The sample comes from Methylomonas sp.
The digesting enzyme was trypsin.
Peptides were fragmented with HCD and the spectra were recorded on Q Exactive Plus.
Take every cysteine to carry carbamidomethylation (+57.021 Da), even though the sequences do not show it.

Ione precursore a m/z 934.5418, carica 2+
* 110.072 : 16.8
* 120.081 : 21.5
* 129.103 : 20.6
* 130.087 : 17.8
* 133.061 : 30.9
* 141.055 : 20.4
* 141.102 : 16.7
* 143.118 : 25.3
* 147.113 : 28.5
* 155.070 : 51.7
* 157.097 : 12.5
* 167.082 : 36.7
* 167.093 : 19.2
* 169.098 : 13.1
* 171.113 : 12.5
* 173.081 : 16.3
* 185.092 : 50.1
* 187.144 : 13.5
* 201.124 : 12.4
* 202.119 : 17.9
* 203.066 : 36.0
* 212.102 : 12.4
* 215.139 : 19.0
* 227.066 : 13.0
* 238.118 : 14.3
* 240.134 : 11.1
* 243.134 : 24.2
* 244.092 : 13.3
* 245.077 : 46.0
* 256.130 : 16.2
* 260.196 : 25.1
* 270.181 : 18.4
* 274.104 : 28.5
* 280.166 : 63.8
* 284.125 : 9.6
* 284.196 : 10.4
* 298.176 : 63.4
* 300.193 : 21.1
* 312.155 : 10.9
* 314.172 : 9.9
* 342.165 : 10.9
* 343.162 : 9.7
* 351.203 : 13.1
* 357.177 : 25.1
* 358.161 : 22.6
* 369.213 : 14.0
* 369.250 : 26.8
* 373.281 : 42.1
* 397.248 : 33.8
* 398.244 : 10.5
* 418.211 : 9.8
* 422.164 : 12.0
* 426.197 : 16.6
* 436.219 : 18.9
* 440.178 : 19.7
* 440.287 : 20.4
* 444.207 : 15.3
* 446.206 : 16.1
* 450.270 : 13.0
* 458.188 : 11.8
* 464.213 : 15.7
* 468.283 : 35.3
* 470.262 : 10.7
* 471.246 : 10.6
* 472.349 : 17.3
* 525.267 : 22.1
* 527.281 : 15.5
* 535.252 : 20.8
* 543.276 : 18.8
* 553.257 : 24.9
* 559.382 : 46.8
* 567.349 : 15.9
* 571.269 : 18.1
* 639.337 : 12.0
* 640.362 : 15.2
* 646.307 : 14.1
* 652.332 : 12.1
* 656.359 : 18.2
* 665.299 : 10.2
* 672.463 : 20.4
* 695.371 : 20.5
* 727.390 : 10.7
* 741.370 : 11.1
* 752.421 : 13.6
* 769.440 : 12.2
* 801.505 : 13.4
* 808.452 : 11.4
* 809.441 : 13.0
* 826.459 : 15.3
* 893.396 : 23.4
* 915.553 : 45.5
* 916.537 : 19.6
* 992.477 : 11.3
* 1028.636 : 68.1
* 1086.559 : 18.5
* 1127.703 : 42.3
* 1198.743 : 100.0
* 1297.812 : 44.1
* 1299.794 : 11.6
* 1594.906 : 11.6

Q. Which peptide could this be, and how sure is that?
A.
* SDAPSLVAVLNELSVLLK | 0.99

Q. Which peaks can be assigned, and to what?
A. 1198.743 y11, 1028.636 y9, 280.166 int. PSL-H2O, 298.176 int. PSL, 559.382 y5, 915.553 y8, 1297.812 y12, 1127.703 y10, 373.281 y3, 203.066 b2, 468.283 int. PSLVA, 397.248 int. PSLV, 147.113 y1, 274.104 b3, 357.177 int. LNE, 260.196 y2, 553.257 b6-H2O, 300.193 int. SLV, 129.103 y1-H2O, 672.463 y6, 440.178 b5-H2O, 543.276 a6, 270.181 int. VAV, 571.269 b6, 130.087 y1-NH3, 472.349 y4, 256.130 int. APS, 567.349 int. PSLVAV, 444.207 int. NELS, 238.118 int. APS-H2O, 369.213 int. APSL, 801.505 y7, 652.332 b7-H2O, 458.188 b5, 741.370 b8, 470.262 int. LNEL, 284.196 int. LVA, 284.125 int. DAP

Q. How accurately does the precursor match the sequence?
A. Calculated m/z 934.5406 implies an error of +1.3 ppm.

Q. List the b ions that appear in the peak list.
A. b2, b3, b5, b6 and b8.